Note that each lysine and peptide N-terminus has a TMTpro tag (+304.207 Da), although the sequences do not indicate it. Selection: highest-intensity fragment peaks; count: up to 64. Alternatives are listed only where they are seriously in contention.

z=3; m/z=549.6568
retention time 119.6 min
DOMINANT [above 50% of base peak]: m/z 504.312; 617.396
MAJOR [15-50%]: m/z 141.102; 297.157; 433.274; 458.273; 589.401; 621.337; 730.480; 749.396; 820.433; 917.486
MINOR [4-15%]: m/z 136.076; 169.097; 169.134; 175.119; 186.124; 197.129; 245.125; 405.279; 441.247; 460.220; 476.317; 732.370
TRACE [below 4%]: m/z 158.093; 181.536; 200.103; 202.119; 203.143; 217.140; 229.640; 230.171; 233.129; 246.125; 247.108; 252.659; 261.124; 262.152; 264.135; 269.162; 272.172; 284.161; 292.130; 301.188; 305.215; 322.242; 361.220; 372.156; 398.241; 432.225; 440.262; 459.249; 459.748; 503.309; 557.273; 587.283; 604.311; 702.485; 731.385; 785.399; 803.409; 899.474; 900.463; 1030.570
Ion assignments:
Y immonium	136.076
PA-28 internal	141.102
y1-17	158.093
PA internal	169.097
PV-28 internal	169.134
y1	175.119
PV internal	197.129
AQ internal	200.103
y4^2	229.640
YP-28 internal	233.129
y2-17	245.125
YP internal	261.124
y2	262.152
QY-28 internal	264.135
PVS internal	284.161
QY internal	292.130
PAQ internal	297.157
tag ion	305.215
y3	361.220
a1	405.279
b1	433.274
y4-18	440.262
y4-17	441.247
y4	458.273
y8^2	459.249
PAQY internal	460.220
a2	476.317
b2	504.312
PAQYP internal	557.273
a3	589.401
y5-17	604.311
b3	617.396
y5	621.337
a4	702.485
b4	730.480
y6-18	731.385
y6-17	732.370
y6	749.396
y7-17	803.409
y7	820.433
y8-18	899.474
y8-17	900.463
y8	917.486
y9	1030.570
Peptide: QALLPAQYPVSR - confident
PTMs: only the fixed ones
Bond coverage: 11 of 11
Neutral mass: 1645.949 Da
Residues the ladder does not order: none

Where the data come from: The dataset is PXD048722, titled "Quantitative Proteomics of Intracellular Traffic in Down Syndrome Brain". Origin (species): Mus musculus. Cleaved with trypsin. Instrument used: Orbitrap Fusion.